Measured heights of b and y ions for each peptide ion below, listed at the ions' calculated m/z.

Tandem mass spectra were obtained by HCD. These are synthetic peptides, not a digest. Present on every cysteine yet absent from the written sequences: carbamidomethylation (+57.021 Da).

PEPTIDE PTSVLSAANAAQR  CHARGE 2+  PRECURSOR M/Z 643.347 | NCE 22
175.119  10 (y1); 199.108  37 (b2)
286.140  17 (b3); 303.178  4 (y2)
374.215  10 (y3); 385.208  47 (b4)
445.252  8 (y4); 451.246  6 (y9^2)
498.292  46 (b5); 544.296  6 (y11^2)
559.295  28 (y5); 585.324  14 (b6)
594.820  5 (y12^2); 630.332  49 (y6)
656.361  11 (b7); 701.369  37 (y7)
727.398  10 (b8); 788.401  100 (y8)
841.441  6 (b9); 901.485  62 (y9)
1000.553  9 (y10); 1087.585  34 (y11)

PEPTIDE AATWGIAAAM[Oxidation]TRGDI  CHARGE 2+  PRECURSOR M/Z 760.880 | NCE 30
143.081  9 (b2); 244.129  15 (b3)
487.230  14 (b5); 561.299  14 (y5)
708.334  9 (y6); 779.372  36 (y7)
850.409  58 (y8); 921.446  100 (y9)
1034.530  25 (y10); 1091.551  52 (y11)
1277.631  12 (y12)

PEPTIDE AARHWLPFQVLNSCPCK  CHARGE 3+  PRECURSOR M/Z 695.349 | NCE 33
147.113  4 (y1); 299.183  9 (b3)
307.143  8 (y2); 311.664  17 (b5^2)
368.206  24 (b6^2); 404.196  57 (y3)
416.732  17 (b7^2); 436.242  18 (b4)
490.267  11 (b8^2); 554.296  31 (b9^2)
564.227  8 (y4); 603.830  9 (b10^2)
622.321  26 (b5); 651.259  16 (y5)
675.321  5 (y11^2); 717.394  1 (b12^2)
735.405  100 (b6); 765.302  31 (y6)
878.386  36 (y7); 977.454  25 (y8)
979.526  15 (b8); 1105.513  11 (y9)
1107.585  10 (b9); 1206.653  1 (b10)
1252.581  5 (y10); 1349.634  7 (y11)

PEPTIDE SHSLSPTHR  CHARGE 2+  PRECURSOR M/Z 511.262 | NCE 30
175.119  19 (y1); 225.098  87 (b2)
312.130  19 (b3); 355.701  9 (y6^2)
399.217  2 (y7^2); 467.746  17 (y8^2)
510.278  19 (y4); 597.310  25 (y5)
710.394  35 (y6); 797.426  100 (y7)

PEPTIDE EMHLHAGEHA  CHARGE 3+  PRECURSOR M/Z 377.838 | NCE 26
227.114  49 (y2); 311.141  27 (y6^2)
367.683  31 (y7^2); 413.178  49 (y4)
436.212  89 (y8^2); 484.215  100 (y5)
621.274  33 (y6); 734.358  21 (y7)